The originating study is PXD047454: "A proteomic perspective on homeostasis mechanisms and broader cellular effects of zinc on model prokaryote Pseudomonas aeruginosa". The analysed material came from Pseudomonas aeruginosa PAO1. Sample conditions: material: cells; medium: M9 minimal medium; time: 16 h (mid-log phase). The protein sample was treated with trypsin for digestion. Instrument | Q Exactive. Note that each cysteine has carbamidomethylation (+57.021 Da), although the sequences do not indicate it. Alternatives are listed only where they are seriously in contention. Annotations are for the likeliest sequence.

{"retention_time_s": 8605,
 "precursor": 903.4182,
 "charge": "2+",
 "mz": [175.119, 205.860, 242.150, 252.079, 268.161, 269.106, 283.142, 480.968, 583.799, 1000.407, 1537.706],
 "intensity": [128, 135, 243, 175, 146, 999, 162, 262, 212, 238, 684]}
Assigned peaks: {"175.119": "y1 +R", "1537.706": "y14", "269.106": "b2 +MH"}
Best match: MHGPEEAAFTNELFGR
Conf.: low
Close rivals: none close
Neutral mass: 1804.822 Da